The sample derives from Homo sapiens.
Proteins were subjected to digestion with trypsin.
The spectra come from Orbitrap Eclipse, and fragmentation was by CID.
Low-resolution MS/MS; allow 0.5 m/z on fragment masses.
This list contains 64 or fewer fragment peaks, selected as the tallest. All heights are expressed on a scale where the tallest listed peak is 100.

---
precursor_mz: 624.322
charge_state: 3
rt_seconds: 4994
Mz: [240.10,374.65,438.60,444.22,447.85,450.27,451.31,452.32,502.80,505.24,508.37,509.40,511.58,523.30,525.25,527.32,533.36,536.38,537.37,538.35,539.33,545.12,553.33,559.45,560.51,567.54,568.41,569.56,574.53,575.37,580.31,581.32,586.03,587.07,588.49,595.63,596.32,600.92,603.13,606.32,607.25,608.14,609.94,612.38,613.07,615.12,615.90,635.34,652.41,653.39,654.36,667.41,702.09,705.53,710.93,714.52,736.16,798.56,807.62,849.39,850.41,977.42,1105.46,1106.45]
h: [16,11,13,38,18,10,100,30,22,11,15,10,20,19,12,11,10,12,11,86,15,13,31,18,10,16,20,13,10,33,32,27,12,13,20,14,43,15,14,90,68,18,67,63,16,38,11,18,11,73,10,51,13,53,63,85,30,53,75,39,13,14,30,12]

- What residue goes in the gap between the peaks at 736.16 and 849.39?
  Difference 113.23, in line with leucine or isoleucine (L/I) (residue mass 113.08).

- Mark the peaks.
  451.31: y1; 538.35: y2; 714.52: y9++; 807.62: y10++; 653.39: y3; 609.94: b9++; 710.93: b11++; 667.41: b10++; 849.39: b6; 444.22: b3; 553.33: b8++; 736.16: b5; 452.32: y1 M+1; 1105.46: b8; 568.41: y7++; 559.45: y7-H2O++; 635.34: y3-H2O; 447.85: y5++; 240.10: b2-H2O; 539.33: y2 M+1; 600.92: b9-H2O++; 977.42: b7; 850.41: b6 M+1; 1106.45: b8 M+1; 654.36: y3 M+1

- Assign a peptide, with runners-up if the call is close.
  [+42.0106]-SQWYELQQLDSK[+304.2071] (prob. 0.99)

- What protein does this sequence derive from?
  Signal transducer and activator of transcription 1-alpha/beta (STAT1, P42224), residues 2 to 13.